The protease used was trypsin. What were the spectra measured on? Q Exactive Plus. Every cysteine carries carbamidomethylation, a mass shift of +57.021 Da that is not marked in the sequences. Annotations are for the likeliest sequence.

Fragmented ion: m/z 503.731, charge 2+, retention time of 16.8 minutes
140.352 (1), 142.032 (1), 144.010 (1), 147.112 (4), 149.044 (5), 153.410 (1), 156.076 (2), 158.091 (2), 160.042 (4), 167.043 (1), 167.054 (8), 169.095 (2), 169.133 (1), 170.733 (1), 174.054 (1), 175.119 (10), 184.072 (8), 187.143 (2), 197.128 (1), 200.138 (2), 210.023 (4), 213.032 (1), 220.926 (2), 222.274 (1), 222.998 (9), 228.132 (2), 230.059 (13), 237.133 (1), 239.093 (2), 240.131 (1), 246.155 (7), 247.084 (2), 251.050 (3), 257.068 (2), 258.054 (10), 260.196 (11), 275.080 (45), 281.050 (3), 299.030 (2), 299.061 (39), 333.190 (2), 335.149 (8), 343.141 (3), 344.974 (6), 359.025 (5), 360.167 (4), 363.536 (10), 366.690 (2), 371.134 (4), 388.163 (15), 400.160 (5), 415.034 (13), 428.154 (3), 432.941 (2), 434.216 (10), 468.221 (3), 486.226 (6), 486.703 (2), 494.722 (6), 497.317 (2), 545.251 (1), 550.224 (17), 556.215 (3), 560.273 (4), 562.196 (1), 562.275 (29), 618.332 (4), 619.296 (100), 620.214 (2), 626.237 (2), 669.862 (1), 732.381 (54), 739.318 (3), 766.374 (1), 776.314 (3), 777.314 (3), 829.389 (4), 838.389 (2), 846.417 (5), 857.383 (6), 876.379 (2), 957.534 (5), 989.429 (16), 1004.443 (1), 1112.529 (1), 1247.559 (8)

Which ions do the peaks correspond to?
175.119 [y1 +R], 335.149 [y2 +C], 434.216 [y3 +V], 562.275 [y5 +GA], 619.296 [y6 +G], 732.381 [y7 +L], 366.690 [y7++], 846.417 [y8 +N], 275.080 [b2 +CN], 388.163 [b3 +L], 158.091 [y1-NH3], 545.251 [y5-NH3], 829.389 [y8-NH3], 257.068 [b2-H2O], 258.054 [b2-NH3], 371.134 [b3-NH3], 428.154 [b4-NH3], 556.215 [b6-NH3], 247.084 [a2], 360.167 [a3], 494.722 [p-H2O++], 200.138 [int NL-CO], 228.132 [int NL]

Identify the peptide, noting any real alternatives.
CNLGGAVCR
Confidence: near certain
Next best: none found

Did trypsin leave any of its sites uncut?
No missed cleavages.

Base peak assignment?
m/z 619.296 is y6: the last 6 residues (GGAVCR), charge 1+.